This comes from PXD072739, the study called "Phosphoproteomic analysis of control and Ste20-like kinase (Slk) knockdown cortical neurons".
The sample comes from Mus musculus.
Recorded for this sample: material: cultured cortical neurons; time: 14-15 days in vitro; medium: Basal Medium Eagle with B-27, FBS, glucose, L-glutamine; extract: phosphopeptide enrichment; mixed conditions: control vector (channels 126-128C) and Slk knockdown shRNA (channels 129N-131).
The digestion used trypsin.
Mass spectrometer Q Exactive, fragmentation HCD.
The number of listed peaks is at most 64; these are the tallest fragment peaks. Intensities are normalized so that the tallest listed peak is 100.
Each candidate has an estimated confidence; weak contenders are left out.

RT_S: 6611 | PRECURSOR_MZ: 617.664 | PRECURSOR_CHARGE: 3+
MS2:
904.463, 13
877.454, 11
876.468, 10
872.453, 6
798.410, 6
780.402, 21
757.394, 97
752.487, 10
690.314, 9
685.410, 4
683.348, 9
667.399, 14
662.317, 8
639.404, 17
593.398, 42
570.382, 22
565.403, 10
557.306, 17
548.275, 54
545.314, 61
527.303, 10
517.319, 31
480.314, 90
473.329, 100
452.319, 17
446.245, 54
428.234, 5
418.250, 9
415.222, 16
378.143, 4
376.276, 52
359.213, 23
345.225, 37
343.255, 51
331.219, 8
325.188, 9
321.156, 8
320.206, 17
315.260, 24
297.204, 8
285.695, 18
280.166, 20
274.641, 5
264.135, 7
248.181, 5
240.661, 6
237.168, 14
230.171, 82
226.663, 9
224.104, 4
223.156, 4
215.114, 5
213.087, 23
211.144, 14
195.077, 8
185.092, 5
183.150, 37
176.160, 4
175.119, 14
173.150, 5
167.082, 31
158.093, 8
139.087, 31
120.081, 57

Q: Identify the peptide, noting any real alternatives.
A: [TMT6plex]-ESVPDFPLS[Phospho]PPK[TMT6plex] (confidence 0.99)

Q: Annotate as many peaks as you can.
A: 120.081: immonium F | 183.150: int PL-CO | 185.092: int PD-CO | 211.144: int PL | 213.087: int PD | 230.171: cleaved tag | 237.168: y2++ | 285.695: y3++ | 320.206: y4-H3PO4++ | 331.219: a1 | 359.213: b1 | 376.276: y1 | 378.143: int PLS[Phospho] | 418.250: a2 | 428.234: b2-H2O | 446.245: b2 | 473.329: y2 | 517.319: a3 | 527.303: b3-H2O | 545.314: b3 | 570.382: y3 | 639.404: y4-H3PO4 | 752.487: y5-H3PO4 | 757.394: b5 | 876.468: a6 | 904.463: b6

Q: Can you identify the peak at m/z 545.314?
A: For m/z 545.314, the assignment is b3: the first 3 residues (ESV), charge 1+.

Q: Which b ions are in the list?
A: b1, b2, b3, b5 and b6.

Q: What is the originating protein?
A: Stathmin (Stmn1, P54227), residues 30 to 41.

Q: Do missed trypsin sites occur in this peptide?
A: Zero.